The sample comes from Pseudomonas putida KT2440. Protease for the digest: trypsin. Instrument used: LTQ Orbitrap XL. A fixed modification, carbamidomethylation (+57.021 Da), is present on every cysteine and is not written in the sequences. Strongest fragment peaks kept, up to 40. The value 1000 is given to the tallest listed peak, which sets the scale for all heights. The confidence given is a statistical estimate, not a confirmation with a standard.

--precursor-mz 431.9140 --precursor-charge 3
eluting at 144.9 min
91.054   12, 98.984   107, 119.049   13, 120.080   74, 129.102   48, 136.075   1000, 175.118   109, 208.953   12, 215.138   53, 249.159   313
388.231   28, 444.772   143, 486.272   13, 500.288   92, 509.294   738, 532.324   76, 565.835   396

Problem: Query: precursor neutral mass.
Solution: Multiplying (m/z − 1.00728) by 3 gives a neutral mass of 1292.720 Da.

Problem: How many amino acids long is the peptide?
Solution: It has 10 residues.

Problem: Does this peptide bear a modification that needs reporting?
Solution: No, there is none to report.

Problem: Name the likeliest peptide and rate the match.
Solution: YLELSRPFLR 99%

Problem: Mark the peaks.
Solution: 136.075 [immonium Y]; 509.294 [y8++]; 565.835 [y9++]; 249.159 [a2]; 444.772 [y7++]; 175.118 [y1]; 500.288 [y8-H2O++]; 532.324 [y4]; 120.080 [immonium F]; 388.231 [y6++]

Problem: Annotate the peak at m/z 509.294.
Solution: m/z 509.294: y8++, the last 8 residues (ELSRPFLR), charge 2+.

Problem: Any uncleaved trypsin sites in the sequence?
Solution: No missed sites.

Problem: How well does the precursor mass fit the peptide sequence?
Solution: Against the calculated m/z of 431.9153, the error is -3.0 ppm.

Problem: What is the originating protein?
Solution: SAM-dependent methyltransferase (PP_5469, A0A140FW18), residues 141 to 150.